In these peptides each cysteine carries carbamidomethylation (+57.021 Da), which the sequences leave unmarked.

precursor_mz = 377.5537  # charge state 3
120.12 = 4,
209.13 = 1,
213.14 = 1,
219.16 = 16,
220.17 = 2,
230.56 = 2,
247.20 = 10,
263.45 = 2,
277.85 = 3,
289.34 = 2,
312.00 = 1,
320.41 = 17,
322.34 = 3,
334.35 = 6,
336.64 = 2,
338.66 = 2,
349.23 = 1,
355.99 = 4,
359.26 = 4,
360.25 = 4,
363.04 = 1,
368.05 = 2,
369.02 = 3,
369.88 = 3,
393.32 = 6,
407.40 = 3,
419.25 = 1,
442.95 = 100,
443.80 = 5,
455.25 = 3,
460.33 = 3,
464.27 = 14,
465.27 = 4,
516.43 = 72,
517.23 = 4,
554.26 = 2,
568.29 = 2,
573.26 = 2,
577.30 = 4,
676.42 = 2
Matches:
1) VFAHVLAAFR, probability 99%
Modified residues: none | Molecular formula: C55H83N15O11 | Explained intensity: 77% | Backbone bonds with an ion: 8 of 9 | Observed mass: 1129.639 Da
Peak identities:
120.12 = 4 = imm(F),
209.13 = 1 = none,
213.14 = 1 = none,
219.16 = 16 = a2,
220.17 = 2 = none,
230.56 = 2 = none,
247.20 = 10 = b2,
263.45 = 2 = none,
277.85 = 3 = b5 2+,
289.34 = 2 = none,
312.00 = 1 = none,
320.41 = 17 = none,
322.34 = 3 = y2,
334.35 = 6 = b6 2+,
336.64 = 2 = none,
338.66 = 2 = none,
349.23 = 1 = none,
355.99 = 4 = none,
359.26 = 4 = none,
360.25 = 4 = none,
363.04 = 1 = none,
368.05 = 2 = none,
369.02 = 3 = none,
369.88 = 3 = none,
393.32 = 6 = y3,
407.40 = 3 = y7 2+,
419.25 = 1 = none,
442.95 = 100 = y8 2+,
443.80 = 5 = none,
455.25 = 3 = b4,
460.33 = 3 = none,
464.27 = 14 = y4,
465.27 = 4 = y4 iso1,
516.43 = 72 = y9 2+,
517.23 = 4 = none,
554.26 = 2 = b5,
568.29 = 2 = none,
573.26 = 2 = none,
577.30 = 4 = y5,
676.42 = 2 = none

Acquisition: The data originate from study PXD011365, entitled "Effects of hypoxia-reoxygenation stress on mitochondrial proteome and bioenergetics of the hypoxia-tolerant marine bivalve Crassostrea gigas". Biological source: Magallana gigas. Recorded for this sample: material: gill mitochondria; extract: phosphoprotein-enriched mitochondrial proteins. Proteolysis was carried out with trypsin. How were the ions fragmented? By CID. Low-resolution MS/MS; allow 0.5 m/z on fragment masses.